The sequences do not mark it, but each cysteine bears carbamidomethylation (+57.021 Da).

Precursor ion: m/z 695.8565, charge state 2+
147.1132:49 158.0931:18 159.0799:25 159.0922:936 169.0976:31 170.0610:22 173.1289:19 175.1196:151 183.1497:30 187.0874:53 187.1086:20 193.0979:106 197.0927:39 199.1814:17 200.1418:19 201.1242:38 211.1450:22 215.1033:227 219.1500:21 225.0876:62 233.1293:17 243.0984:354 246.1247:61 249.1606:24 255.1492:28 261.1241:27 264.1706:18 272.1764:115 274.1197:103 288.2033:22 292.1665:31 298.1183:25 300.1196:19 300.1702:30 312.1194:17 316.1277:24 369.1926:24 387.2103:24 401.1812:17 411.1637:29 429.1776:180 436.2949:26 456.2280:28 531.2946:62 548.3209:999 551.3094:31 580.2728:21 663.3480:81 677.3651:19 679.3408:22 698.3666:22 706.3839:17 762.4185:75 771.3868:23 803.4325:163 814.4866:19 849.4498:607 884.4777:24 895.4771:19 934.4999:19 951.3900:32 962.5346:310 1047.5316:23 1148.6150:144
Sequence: [+42.0106]-AEWISVDPYLR - moderate
Precursor neutral mass: 1389.698 Da
Ions assigned: {"y1-17": 158.0931, "imm(W)": 159.0922, "int(SV-18)": 169.0976, "int(IS-28)": 173.1289, "y1": 175.1196, "int(SV)": 187.1086, "int(IS)": 201.1242, "a2": 215.1033, "b2-18": 225.0876, "int(PY-28)": 233.1293, "b2": 243.0984, "int(PY)": 261.1241, "int(WI-28)": 272.1764, "y2": 288.2033, "int(EW-18)": 298.1183, "int(WI)": 300.1702, "int(EW)": 316.1277, "a3": 401.1812, "b3-18": 411.1637, "b3": 429.1776, "y4-17": 531.2946, "y4": 548.3209, "y5": 663.3480, "y6": 762.4185, "y7": 849.4498, "y8": 962.5346, "y9": 1148.6150}

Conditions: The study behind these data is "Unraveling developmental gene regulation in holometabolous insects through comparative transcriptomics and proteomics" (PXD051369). In terms of species, the sample is from Bombyx mori. Protease used: trypsin. The instrument in this experiment was Orbitrap Exploris 480; ions were fragmented by HCD.